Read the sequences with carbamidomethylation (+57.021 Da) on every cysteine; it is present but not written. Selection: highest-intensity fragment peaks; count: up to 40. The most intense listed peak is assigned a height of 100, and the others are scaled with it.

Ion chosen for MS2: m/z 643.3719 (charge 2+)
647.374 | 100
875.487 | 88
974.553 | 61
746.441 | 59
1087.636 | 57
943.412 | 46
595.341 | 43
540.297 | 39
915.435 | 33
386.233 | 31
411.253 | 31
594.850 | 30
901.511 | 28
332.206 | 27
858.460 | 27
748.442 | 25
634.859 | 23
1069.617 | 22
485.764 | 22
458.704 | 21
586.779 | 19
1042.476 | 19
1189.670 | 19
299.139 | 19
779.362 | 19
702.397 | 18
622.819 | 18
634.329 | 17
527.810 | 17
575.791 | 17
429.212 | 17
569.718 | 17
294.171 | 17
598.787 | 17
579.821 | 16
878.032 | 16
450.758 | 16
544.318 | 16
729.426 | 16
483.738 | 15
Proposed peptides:
- PTLVEVSRSLGK (secure, 99%)
Modified residues: none
Formula: C56H100N16O18
Monoisotopic mass: 1284.7402 Da
Mass error: -8.5 ppm
Cleavages seen: 6 of 11
Observed mass: 1284.729 Da
Interpreted peaks:
647.374 | 100 y6
875.487 | 88 y8
974.553 | 61 y9
746.441 | 59 y7
1087.636 | 57 y10
943.412 | 46 ?
595.341 | 43 ?
540.297 | 39 b5
915.435 | 33 ?
386.233 | 31 y4-H2O
411.253 | 31 b4
594.850 | 30 y11++
901.511 | 28 ?
332.206 | 27 ?
858.460 | 27 y8-NH3
748.442 | 25 ?
634.859 | 23 precursor-NH3++
1069.617 | 22 y10-H2O
485.764 | 22 ?
458.704 | 21 ?
586.779 | 19 ?
1042.476 | 19 ?
1189.670 | 19 ?
299.139 | 19 ?
779.362 | 19 ?
702.397 | 18 ?
622.819 | 18 ?
634.329 | 17 ?
527.810 | 17 ?
575.791 | 17 ?
429.212 | 17 ?
569.718 | 17 ?
294.171 | 17 ?
598.787 | 17 ?
579.821 | 16 ?
878.032 | 16 ?
450.758 | 16 ?
544.318 | 16 y10++
729.426 | 16 y7-NH3
483.738 | 15 ?

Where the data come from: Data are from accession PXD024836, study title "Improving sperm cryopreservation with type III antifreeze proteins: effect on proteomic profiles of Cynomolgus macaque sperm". Sample details: organism: Macaca fascicularis; material: sperm. Digestion: trypsin. Tandem mass spectra were obtained on timsTOF Pro.